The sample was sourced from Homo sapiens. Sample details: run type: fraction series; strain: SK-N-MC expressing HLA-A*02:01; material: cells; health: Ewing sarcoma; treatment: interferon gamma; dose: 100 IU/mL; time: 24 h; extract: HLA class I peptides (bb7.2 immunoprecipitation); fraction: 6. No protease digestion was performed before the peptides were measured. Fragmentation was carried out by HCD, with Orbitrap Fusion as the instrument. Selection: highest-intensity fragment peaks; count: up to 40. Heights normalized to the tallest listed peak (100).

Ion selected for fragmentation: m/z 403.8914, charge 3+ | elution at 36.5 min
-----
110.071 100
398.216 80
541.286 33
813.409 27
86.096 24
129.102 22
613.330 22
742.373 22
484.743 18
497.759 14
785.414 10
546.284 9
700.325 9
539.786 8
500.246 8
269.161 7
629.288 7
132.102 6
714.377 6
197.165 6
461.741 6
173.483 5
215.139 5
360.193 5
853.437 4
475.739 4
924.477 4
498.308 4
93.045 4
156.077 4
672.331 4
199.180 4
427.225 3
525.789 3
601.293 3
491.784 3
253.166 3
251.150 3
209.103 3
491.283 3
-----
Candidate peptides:
  KLLRDDEAHL, 0.90
Modified residues: none
Formula: C52H88N16O17
Theoretical neutral mass: 1208.6513 Da
Error: +0.9 ppm
Bond coverage: 4 of 9
Protein's organism: Homo sapiens
Measured neutral mass: 1208.652 Da
Residues whose order the peaks leave open: L3-A8
Fragment assignments: 132.10 [y1], 269.16 [y2], 484.74 [y8++], 541.29 [y9++], 539.79 [b9++], 251.15 [y2-H2O], 475.74 [y8-H2O++], 853.44 [b7-NH3], 427.23 [b7-NH3++], 924.48 [b8-NH3], 398.22 [precursor-NH3+++], 209.10 [int(AH)], 500.25 [int(LRDD)], 86.10 [imm. L/I], 110.07 [imm. H]